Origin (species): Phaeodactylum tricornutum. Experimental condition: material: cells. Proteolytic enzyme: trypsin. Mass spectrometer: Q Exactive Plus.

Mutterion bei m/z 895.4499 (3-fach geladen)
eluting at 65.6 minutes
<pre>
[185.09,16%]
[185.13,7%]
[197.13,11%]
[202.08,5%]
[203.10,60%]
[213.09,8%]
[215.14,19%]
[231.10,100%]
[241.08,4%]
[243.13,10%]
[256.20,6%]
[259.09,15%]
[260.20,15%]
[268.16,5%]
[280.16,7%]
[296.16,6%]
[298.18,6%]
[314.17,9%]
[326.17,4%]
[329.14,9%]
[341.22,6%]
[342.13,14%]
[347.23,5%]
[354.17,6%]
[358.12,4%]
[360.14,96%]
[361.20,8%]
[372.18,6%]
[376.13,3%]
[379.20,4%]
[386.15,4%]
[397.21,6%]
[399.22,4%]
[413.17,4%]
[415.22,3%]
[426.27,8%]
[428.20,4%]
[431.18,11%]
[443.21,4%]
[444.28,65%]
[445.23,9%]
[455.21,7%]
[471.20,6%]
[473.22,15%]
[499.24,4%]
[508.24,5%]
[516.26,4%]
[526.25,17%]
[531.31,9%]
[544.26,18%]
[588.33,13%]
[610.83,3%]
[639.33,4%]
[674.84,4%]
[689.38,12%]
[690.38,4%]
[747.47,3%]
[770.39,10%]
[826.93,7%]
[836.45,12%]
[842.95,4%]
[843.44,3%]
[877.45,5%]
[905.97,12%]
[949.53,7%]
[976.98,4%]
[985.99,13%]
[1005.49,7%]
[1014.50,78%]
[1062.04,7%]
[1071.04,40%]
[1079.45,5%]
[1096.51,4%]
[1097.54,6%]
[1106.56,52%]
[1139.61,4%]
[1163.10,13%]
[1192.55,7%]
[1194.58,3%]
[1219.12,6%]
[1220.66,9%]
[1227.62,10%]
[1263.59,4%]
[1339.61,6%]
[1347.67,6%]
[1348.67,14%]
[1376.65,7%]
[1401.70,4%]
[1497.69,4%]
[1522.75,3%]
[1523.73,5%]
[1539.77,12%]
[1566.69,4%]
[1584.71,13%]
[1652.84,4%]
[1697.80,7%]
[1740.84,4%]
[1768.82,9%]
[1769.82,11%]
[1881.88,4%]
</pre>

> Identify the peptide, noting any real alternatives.
TEEIALGC(cam)GTIGFDRDIFTGSPSLK
Reliability: confident, 99%

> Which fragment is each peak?
260.20 y2, 347.23 y3, 444.28 y4, 531.31 y5, 588.33 y6, 689.38 y7, 836.45 y8, 949.53 y9, 1220.66 y11, 610.83 y11++, 1539.77 y14, 770.39 y14++, 1652.84 y15, 826.93 y15++, 877.45 y16++, 905.97 y17++, 985.99 y18++, 1014.50 y19++, 1071.04 y20++, 1106.56 y21++, 1163.10 y22++, 1227.62 y23++, 231.10 b2, 360.14 b3, 473.22 b4, 544.26 b5, 426.27 y4-H2O, 1522.75 y14-NH3, 976.98 y18-H2O++, 1005.49 y19-H2O++, 1062.04 y20-H2O++, 1097.54 y21-H2O++, 1219.12 y23-NH3++, 213.09 b2-H2O, 342.13 b3-H2O, 455.21 b4-H2O, 526.25 b5-H2O, 639.33 b6-H2O, 203.10 a2, 445.23 a4, 516.26 a5, 185.09 int SP, 185.13 int IA, 197.13 int TI-H2O, 215.14 int TI, 241.08 int EE-H2O, 243.13 int EI, 259.09 int EE, 280.16 int PSL-H2O, 296.16 int EIA-H2O, 298.18 int PSL, 314.17 int EIA, 329.14 int GSPS, 354.17 int EEI-H2O, 372.18 int EEI, 376.13 int GC(cam)GT, 443.21 int EEIA

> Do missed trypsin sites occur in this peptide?
Yes; the enzyme missed 1, after R15.

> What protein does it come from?
Acyl-CoA dehydrogenase/oxidase N-terminal domain-containing protein (PTTT1_LOCUS48436, A0A8J9SFM7), residues 33 to 57.

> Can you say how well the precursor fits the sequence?
Against the calculated m/z of 895.4461, the error is +4.3 ppm.